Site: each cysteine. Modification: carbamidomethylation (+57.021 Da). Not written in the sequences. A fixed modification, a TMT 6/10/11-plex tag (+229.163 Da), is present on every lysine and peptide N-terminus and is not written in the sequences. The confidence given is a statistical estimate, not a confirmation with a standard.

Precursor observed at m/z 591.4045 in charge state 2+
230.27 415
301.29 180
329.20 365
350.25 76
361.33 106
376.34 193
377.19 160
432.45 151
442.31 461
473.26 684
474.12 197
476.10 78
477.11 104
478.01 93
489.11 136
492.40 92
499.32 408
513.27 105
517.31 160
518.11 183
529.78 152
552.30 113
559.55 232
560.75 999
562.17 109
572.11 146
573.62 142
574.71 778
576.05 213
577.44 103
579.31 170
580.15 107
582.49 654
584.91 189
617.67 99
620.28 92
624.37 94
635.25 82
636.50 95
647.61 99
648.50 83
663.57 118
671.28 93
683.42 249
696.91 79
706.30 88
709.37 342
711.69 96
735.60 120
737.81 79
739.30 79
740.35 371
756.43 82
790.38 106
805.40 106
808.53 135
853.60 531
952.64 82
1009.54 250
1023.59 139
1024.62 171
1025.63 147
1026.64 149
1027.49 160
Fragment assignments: 376.34: y1, 473.26: y2, 683.42: y4, 740.35: y5, 853.60: y6, 329.20: b1, 442.31: b2, 499.32: b3, 709.37: b5, 301.29: a1, 582.49: parent-18(2+), 474.12: y2 isotope
Possible identities:
1. VLGPLPK | 95%
Modified residues: only the fixed ones
Chemical formula: C51[13C]8H102N10[15N]2O12
Precursor mass error: -0.4 ppm
Explained intensity: 36%
Cleavages seen: 5 of 6
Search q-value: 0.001
From protein: Serine/threonine-protein kinase AFC2 (PAPYR_610, A0ABQ8UW12)
Position in protein: 285-291

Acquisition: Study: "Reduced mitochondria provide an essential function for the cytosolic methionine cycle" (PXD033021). This sample is of Paratrimastix pyriformis origin. The sample: material: cells; tmt channels: differential centrifugation subcellular fractions (LOPIT). The protein sample was treated with trypsin for digestion. Precursors were fragmented using CID; instrument: Orbitrap Fusion. Expect fragment mass errors of up to 0.5 m/z.